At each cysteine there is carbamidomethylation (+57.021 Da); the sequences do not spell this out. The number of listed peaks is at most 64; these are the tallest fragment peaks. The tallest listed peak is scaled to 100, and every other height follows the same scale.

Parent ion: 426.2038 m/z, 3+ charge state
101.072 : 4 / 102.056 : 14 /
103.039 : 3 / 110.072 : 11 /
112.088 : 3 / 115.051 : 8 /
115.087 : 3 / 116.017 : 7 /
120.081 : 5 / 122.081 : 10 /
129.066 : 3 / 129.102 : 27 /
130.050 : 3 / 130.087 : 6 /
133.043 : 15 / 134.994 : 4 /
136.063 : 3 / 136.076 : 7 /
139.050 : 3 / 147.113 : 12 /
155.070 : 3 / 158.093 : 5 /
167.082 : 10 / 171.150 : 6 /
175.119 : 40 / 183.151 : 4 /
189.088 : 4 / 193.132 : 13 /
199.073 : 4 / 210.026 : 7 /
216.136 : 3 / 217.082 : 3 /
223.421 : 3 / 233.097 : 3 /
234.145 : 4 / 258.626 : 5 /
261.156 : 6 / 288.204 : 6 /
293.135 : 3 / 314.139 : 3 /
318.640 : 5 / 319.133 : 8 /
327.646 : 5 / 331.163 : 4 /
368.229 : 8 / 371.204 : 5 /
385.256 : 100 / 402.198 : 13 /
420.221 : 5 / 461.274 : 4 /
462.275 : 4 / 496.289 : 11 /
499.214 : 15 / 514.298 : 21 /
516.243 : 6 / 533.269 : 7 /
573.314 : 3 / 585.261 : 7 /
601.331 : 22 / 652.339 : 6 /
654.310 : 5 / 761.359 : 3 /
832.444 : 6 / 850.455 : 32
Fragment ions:
- y1, 175.119
- y2, 288.204
- y3, 385.256
- y3 2+, 193.132
- y4, 514.298
- y5, 601.331
- y6, 761.359
- b2, 216.136
- b3, 331.163
- b4, 402.198
- b5, 516.243
- b5 2+, 258.626
- y1-NH3, 158.093
- y3-NH3, 368.229
- y4-H2O, 496.289
- b3-NH3, 314.139
- b5-NH3, 499.214
- int. SE-CO, 189.088
- int. SE-H2O, 199.073
- int. SE, 217.082
- Imm-E, 102.056
- Imm-R-NH3, 112.088
- Imm-C(cam), 133.043
Candidate: KSDANCSEPLR
How sure: 0.99
Modified residues: only the fixed ones | Intensity explained: 55% | Backbone bonds with an ion: 9 of 10 | From protein: Protein BTN2 (BTN2, P53286) | Protein positions: 53-63 | Species: Saccharomyces cerevisiae | Measured neutral mass: 1275.590 Da

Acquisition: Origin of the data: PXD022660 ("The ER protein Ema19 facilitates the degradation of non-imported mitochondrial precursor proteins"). The study's record names Chlamydomonas reinhardtii and Saccharomyces cerevisiae. Recorded for this sample: material: cell lysate; medium: full medium with 2% glucose; extract: GFP-Trap co-immunoprecipitation, on-bead tryptic digest. Digested with trypsin. Spectra from Q Exactive HF. Charge deconvolution was applied to those fragments whose charge was readable.